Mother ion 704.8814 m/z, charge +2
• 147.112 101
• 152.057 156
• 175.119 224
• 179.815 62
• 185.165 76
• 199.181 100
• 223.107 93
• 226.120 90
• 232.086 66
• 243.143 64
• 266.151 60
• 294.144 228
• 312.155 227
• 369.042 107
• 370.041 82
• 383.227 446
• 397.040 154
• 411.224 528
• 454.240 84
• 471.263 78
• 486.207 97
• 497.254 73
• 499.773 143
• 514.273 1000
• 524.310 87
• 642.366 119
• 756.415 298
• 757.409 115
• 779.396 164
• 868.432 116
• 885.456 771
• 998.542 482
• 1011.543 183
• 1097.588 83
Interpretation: (-17.03)-QTVVIENKPGAGGR
Certainty: almost certain
Elemental formula: C60H101N19O20
Calculated monoisotopic mass: 1407.7470 Da
Precursor error: +0.9 ppm
Share of listed intensity explained: 71%
Bonds covered: 7 of 13
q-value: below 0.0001
Protein: Extra-cytoplasmic Solute Receptor (bug, Q1LME6)
Protein positions: 77-90
Order taken from the database: Q1-V3, P9-G13
Ion assignments: 175.119: y1; 226.120: internal PGA; 243.143: internal NK; 294.144: b3-18; 312.155: b3; 383.227: a4; 411.224: b4; 499.773: y10^2; 514.273: y6; 524.310: b5; 642.366: y7; 756.415: y8; 868.432: y9-17; 885.456: y9; 998.542: y10

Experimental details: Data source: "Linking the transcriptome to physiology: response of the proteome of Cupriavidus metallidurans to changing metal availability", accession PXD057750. Sample species: Cupriavidus metallidurans CH34. Conditions of this sample: medium: Tris-buffered mineral salt medium with sodium gluconate. The digest was prepared with trypsin. The fragmentation method was HCD, and the measurements were made on Orbitrap Exploris 480.